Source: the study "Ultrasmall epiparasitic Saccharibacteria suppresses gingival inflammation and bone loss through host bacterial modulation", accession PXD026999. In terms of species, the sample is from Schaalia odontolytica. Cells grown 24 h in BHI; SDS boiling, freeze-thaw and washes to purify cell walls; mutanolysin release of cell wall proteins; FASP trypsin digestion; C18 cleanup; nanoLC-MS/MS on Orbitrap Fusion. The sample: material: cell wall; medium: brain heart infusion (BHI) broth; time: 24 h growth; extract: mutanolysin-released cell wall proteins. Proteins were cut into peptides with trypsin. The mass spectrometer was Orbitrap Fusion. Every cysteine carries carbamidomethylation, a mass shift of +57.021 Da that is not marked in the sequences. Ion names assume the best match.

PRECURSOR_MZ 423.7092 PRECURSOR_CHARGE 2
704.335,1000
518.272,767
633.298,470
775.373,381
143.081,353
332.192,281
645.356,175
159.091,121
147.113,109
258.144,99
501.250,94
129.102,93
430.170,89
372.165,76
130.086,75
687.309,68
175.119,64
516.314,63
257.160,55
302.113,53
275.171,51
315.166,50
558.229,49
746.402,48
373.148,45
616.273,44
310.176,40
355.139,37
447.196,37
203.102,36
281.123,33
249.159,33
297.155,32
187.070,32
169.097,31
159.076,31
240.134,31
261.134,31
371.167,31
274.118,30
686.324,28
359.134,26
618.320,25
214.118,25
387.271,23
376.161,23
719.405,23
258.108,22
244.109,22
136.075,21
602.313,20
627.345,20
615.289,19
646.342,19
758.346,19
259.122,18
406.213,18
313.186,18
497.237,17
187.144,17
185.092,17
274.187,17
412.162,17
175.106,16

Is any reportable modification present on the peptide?
Negative.

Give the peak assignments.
{"y1 +K": 147.113, "y2 +Q": 275.171, "y3 +G": 332.192, "y4 +W": 518.272, "y5 +D": 633.298, "y6 +A": 704.335, "y7 +A": 775.373, "b2 +AA": 143.081, "b3 +A": 214.118, "y1-H2O": 129.102, "y1-NH3": 130.086, "y2-H2O": 257.160, "y2-NH3": 258.144, "y3-NH3": 315.166, "y4-NH3": 501.250, "y5-H2O": 615.289, "y5-NH3": 616.273, "y6-H2O": 686.324, "y6-NH3": 687.309, "y7-NH3": 758.346, "int(AD-CO)": 159.076, "int(AD)": 187.070, "int(WG)": 244.109, "int(AAD)": 258.108, "int(DW-CO)": 274.118, "int(DW)": 302.113, "int(DWG)": 359.134, "int(WGQ)": 372.165, "int(ADW)": 373.148, "int(ADWG)": 430.170, "Imm-W": 159.091}

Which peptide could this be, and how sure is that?
* AAADWGQK, probability 99%

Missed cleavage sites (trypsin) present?
No missed sites.